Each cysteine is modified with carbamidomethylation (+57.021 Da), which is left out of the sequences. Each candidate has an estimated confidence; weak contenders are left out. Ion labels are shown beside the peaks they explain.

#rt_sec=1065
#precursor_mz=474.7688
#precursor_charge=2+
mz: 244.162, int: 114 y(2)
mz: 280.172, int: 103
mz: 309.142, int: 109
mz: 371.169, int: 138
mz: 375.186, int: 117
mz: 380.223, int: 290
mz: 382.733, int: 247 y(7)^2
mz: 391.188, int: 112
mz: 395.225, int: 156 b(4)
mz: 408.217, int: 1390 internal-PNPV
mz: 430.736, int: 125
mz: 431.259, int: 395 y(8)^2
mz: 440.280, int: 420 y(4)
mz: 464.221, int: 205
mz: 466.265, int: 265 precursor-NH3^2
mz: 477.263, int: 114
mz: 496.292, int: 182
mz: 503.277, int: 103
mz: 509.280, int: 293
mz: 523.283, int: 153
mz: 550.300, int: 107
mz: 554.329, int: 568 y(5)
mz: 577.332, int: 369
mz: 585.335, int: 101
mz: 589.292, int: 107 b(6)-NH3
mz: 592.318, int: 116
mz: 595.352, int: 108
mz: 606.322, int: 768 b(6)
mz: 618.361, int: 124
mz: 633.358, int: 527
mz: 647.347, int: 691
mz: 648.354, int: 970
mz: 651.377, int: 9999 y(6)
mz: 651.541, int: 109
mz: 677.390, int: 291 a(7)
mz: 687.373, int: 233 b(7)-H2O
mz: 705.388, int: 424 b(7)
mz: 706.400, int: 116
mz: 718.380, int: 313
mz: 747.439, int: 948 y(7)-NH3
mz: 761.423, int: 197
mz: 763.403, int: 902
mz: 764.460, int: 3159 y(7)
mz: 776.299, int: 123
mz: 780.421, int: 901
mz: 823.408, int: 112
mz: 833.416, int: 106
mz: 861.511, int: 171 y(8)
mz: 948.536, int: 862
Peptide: SPLPNPVPK (0.90)
Calculated monoisotopic mass: 947.5440 Da | Error: -22.1 ppm | Bonds covered: 7 of 8 | Protein match: Peroxisomal-coenzyme A synthetase (PDIGIT_LOCUS11368, A0A9W4XUL3) | Organism: Periconia digitata | Measured neutral mass: 947.523 Da | Order not fixed by the main ion series: P8-K9

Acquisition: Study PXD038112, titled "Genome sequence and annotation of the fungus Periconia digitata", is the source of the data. The sample analysed here came from Periconia digitata. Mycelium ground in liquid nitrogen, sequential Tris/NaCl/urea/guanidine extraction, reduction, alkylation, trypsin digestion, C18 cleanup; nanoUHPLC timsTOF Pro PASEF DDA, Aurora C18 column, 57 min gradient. Conditions of this sample: strain: Y3 (CNCM I-4278); material: mycelium. Proteins were cut into peptides with trypsin. Measured on timsTOF Pro.